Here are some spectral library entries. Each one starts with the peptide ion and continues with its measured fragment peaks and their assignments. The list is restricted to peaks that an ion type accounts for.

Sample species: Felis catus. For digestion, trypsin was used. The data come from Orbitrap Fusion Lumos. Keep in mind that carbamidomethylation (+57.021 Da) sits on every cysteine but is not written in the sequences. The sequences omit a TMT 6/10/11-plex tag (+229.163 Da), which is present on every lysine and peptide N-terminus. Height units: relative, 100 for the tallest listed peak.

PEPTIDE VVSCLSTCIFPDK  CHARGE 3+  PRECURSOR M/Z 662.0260
1136.568,12 <b8>;
1118.549,10 <b8-H2O>;
976.527,11 <b7>;
958.525,10 <b7-H2O>;
875.488,18 <b6>;
848.511,10 <y5>;
788.454,43 <b5>;
735.424,37 <y4>;
675.370,43 <b4>;
588.356,100 <y3>;
491.303,16 <y2>;
376.276,63 <y1>;
294.681,28 <y3^2>;
230.170,28 <cleaved tag>;
133.043,11 <imm. C(cam)>;
120.081,24 <imm. F>
Probability: 99%